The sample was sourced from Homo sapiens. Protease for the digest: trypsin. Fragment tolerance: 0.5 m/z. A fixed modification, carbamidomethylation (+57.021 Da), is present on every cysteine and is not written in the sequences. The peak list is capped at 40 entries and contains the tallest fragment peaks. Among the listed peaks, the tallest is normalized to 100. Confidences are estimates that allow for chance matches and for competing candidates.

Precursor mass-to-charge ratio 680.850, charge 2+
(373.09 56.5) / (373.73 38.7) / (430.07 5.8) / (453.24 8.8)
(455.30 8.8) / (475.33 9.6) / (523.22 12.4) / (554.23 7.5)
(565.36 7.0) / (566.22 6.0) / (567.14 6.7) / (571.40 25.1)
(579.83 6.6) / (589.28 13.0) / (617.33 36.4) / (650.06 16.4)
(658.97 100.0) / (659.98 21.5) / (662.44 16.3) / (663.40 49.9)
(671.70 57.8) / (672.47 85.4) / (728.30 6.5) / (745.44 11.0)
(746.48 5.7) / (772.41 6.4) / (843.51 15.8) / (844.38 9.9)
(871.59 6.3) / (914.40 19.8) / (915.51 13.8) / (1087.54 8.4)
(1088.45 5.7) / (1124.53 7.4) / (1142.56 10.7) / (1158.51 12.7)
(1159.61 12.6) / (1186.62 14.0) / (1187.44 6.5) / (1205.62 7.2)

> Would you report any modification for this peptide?
Negative.

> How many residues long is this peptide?
12 amino acid residues.

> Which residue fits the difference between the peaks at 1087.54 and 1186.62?
Difference 99.08, in line with valine (V) (residue mass 99.07).

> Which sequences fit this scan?
- TTNLADRNSNVR (secure, 99%)

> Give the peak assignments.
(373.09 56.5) y6(2+) / (373.73 38.7) ? / (430.07 5.8) ? / (453.24 8.8) ?
(455.30 8.8) ? / (475.33 9.6) y4 / (523.22 12.4) ? / (554.23 7.5) ?
(565.36 7.0) ? / (566.22 6.0) ? / (567.14 6.7) ? / (571.40 25.1) ?
(579.83 6.6) y10(2+) / (589.28 13.0) y5 / (617.33 36.4) ? / (650.06 16.4) ?
(658.97 100.0) ? / (659.98 21.5) ? / (662.44 16.3) ? / (663.40 49.9) ?
(671.70 57.8) precursor-H2O(2+) / (672.47 85.4) ? / (728.30 6.5) ? / (745.44 11.0) y6
(746.48 5.7) y6 isotope / (772.41 6.4) b7 / (843.51 15.8) y7-NH3 / (844.38 9.9) y7-NH3 isotope
(871.59 6.3) ? / (914.40 19.8) y8-NH3 / (915.51 13.8) y8-NH3 isotope / (1087.54 8.4) b10
(1088.45 5.7) b10 isotope / (1124.53 7.4) ? / (1142.56 10.7) ? / (1158.51 12.7) y10
(1159.61 12.6) ? / (1186.62 14.0) b11 / (1187.44 6.5) b11 isotope / (1205.62 7.2) ?